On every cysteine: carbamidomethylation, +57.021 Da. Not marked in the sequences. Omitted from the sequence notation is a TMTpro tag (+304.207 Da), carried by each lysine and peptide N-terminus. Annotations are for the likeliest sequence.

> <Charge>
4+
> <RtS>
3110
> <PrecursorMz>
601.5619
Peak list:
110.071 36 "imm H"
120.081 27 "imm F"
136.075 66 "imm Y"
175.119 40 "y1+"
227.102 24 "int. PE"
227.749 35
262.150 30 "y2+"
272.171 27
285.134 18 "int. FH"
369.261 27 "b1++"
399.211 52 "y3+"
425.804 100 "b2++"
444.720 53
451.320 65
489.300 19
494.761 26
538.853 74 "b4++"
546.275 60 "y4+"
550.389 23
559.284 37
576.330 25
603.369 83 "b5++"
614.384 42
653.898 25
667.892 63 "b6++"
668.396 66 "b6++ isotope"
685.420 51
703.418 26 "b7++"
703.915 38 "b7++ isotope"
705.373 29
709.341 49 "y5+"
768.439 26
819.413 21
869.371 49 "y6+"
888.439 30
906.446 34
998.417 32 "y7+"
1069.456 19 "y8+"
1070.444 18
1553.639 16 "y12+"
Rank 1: KLPEEEAECYFHSR 99%
PTMs: only the fixed ones; Mass error: -0.0 ppm; Intensity explained: 63%; Backbone bonds with an ion: 12 of 13; Species: Homo sapiens; Residues the ladder does not order: P3-E4

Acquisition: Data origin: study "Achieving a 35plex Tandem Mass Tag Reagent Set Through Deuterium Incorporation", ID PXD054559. organism=Homo sapiens. Conditions of this sample: material: cells. Protease used: trypsin. How were the ions fragmented? By HCD.